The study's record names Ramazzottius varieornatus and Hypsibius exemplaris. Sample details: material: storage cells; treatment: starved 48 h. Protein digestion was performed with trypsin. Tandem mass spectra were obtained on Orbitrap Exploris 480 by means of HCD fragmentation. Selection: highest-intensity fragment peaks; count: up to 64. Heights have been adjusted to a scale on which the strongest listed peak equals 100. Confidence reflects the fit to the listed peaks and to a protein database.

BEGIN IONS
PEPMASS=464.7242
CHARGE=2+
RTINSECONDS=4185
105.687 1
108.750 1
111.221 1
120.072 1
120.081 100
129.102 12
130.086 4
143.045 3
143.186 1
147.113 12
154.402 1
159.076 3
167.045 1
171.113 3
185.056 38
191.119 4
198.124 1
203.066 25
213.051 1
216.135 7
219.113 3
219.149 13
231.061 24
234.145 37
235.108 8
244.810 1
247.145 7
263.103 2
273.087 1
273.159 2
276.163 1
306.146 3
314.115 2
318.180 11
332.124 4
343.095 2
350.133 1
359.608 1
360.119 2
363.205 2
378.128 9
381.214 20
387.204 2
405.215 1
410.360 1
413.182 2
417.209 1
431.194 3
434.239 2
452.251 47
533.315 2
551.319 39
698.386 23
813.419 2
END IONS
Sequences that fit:
* DDFVAFSK: confident, 99%
Formula: C43H61N9O14 | Calculated mass: 927.4338 Da | Mass error: +0.1 ppm | Share of listed intensity explained: 85% | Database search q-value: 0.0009 | Source protein: Glutathione S-transferase omega (RvY_04766-1, A0A1D1USR7) | Precursor neutral mass: 927.434 Da | Order not shown by the fragments: none
Annotation: 147.113 y1; 234.145 y2; 381.214 y3; 452.251 y4; 551.319 y5; 276.163 y5 2+; 698.386 y6; 813.419 y7; 231.061 b2; 378.128 b3; 129.102 y1-H2O; 130.086 y1-NH3; 216.135 y2-H2O; 363.205 y3-H2O; 434.239 y4-H2O; 213.051 b2-H2O; 360.119 b3-H2O; 203.066 a2; 350.133 a3; 171.113 int(VA); 191.119 int(AF-CO); 219.113 int(AF); 219.149 int(FV-CO); 235.108 int(FS); 247.145 int(FV); 263.103 int(DF); 306.146 int(AFS); 318.180 int(FVA); 405.215 int(VAFS); 120.081 F immonium